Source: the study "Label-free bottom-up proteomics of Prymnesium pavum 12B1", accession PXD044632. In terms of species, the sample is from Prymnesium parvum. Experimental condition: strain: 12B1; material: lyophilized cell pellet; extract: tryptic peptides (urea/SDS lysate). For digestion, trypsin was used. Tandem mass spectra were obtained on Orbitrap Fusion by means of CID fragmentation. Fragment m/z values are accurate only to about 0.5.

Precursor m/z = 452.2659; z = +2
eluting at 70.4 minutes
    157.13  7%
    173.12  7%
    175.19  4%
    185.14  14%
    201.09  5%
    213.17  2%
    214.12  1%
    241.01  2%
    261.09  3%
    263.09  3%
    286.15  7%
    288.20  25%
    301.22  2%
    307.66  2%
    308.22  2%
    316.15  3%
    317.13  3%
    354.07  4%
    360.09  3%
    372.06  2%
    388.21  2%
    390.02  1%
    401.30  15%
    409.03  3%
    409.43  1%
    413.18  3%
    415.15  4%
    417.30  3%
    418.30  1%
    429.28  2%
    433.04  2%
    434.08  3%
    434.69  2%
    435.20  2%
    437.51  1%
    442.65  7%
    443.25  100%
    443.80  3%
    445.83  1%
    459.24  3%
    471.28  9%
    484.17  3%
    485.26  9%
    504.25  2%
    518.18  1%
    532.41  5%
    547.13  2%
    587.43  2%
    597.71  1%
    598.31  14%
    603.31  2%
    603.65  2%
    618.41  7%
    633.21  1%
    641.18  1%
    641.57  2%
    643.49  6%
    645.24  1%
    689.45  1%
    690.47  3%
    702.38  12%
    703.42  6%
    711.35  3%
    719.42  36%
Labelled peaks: y2 +NK (261.09); y4 +PL (471.28); y5 +F (618.41); y6 +T (719.42); b2 +AL (185.14); b3 +T (286.15); b6 +FPL (643.49); y6-NH3 (702.38); b4-H2O (415.15); a2 (157.13); p-H2O++ (443.25); y6-NH3 M+1 (703.42)
Rank 1: ALTFPLNK [very likely]
Modifications: none
Chemical formula: C43H70N10O11
Precursor error: -5.9 ppm
Cleavages seen: 4 of 7
Protein match: Uncharacterized protein (AB1Y20_006771, A0AB34J1B5)
Protein's organism: Prymnesium parvum
Measured neutral mass: 902.517 Da
Stretches of unproven order: A1-L2, P5-L6, N7-K8